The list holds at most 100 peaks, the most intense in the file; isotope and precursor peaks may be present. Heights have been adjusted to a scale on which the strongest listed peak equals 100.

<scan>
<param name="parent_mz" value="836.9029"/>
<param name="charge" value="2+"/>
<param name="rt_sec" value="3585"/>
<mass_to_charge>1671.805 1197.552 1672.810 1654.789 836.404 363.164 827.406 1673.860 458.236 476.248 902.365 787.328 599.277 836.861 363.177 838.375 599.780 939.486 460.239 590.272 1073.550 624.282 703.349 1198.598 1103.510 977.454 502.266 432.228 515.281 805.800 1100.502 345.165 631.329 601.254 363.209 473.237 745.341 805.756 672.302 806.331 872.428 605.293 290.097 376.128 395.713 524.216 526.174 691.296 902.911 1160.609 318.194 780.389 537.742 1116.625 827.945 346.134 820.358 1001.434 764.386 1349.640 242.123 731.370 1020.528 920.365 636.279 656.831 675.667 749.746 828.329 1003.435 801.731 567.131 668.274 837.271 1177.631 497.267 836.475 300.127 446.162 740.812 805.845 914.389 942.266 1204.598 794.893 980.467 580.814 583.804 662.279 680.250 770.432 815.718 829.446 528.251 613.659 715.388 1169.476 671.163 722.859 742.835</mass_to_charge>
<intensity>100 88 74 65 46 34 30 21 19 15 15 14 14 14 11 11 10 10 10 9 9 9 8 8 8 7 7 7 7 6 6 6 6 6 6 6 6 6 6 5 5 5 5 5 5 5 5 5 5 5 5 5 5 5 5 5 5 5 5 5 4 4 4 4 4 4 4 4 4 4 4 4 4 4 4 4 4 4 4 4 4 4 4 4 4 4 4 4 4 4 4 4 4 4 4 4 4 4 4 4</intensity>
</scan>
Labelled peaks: 624.282 y(5), 787.328 y(6), 902.365 y(7), 1001.434 y(8), 1100.502 y(9), 1197.552 y(10), 599.277 y(10)++, 363.164 b(3), 476.248 b(4), 590.272 y(10)-H2O++, 346.134 b(3)-NH3, 458.236 b(4)-H2O, 599.780 y(10)++ isotope
Proposed peptides:
* QAYLPVVDYSTC(cam)TR | high, 99%
Formula: C73H113N19O24S
Monoisotopic mass: 1671.7927 Da
Precursor mass error: -0.8 ppm
Bonds covered: 7 of 13
From protein: pancreatic elastase (LOC113039478, A0A6P6IZH9)
Precursor neutral mass: 1671.791 Da
Order not shown by the fragments: Q1-Y3, S10-R14

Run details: Digestion protease: trypsin. These spectra were measured on timsTOF Pro.